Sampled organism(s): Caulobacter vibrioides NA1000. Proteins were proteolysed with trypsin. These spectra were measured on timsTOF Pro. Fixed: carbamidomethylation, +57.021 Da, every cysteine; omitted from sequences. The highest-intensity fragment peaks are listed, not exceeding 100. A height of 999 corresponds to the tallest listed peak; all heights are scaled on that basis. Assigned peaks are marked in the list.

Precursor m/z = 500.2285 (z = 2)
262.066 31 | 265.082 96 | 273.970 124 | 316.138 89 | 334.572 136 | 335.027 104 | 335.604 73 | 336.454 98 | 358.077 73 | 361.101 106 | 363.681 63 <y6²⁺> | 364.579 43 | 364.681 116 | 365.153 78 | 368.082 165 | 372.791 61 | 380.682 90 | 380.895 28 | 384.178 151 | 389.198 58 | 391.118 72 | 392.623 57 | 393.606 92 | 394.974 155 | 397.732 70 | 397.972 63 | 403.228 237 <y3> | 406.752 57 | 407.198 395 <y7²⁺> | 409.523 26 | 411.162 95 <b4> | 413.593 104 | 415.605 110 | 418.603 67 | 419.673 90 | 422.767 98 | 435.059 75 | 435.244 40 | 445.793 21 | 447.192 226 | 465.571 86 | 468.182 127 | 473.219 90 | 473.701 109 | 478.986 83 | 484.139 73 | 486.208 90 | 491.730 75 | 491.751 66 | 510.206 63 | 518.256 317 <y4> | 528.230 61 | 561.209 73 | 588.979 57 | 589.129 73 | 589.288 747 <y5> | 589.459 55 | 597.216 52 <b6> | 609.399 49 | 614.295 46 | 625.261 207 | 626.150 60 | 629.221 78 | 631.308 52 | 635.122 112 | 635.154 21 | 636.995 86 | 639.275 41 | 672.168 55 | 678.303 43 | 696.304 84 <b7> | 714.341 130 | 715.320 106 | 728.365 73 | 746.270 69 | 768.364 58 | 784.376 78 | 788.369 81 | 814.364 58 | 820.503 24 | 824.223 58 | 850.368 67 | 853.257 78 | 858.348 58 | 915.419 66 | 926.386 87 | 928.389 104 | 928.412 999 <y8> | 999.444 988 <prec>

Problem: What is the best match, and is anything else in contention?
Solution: AN[+0.9840]SHADVER
Assignment confidence: 0.99
Could also be: none

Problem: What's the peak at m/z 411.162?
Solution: The ion at m/z 411.162 is b4, corresponding to the first 4 residues (ANSH), charge 1+.

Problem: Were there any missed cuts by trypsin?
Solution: No missed sites.

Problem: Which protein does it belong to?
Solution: Ornithine carbamoyltransferase (argF, Q9A653), residues 111 to 119.

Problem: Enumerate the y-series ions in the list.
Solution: y3, y4, y5, y6, y7 and y8.